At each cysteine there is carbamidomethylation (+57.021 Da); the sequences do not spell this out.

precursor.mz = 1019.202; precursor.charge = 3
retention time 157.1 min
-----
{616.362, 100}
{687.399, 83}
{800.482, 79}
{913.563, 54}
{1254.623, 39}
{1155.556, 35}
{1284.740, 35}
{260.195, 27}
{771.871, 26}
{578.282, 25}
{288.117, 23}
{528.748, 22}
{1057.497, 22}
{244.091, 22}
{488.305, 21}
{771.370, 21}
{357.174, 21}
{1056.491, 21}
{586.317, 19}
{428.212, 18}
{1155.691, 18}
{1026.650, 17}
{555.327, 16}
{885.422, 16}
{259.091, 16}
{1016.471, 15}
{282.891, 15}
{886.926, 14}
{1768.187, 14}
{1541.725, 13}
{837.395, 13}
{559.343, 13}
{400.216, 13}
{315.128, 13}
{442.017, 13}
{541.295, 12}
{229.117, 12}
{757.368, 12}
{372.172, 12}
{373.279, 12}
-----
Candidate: FPSHTIMAGNVVTGEMVEELILAGADIIK (prob. 0.99)
Calculated mass: 3054.5770 Da
Intensity explained: 82%
Backbone bonds with an ion: 16 of 28
From protein: GMP reductase (GMPR2, A0A671UPA9)
Position in protein: 170-198
Peak identities: VE internal = 229.12, GAD internal = 244.09, EE internal = 259.09, y2 = 260.20, TGE internal = 288.12, AGAD internal = 315.13, GADI internal = 357.17, EEL internal = 372.17, y3 = 373.28, y4 = 488.31, b10^2+ = 528.75, y5 = 559.34, b11^2+ = 578.28, y6 = 616.36, y7 = 687.40, b15^2+ = 771.37, b15^2+ 13C = 771.87, y8 = 800.48, b8 = 885.42, y9 = 913.56, y10 = 1026.65, b10 = 1056.49, b10 13C = 1057.50, b11 = 1155.56, y11 = 1155.69, b12 = 1254.62, y12 = 1284.74, b15 = 1541.73

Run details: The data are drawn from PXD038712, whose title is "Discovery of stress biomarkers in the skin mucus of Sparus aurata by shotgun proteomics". In terms of species, the sample is from Sparus aurata. Sample conditions: material: skin mucus; treatment: hypoxia. The proteins were cleaved with trypsin. Tandem mass spectra were obtained on Q Exactive.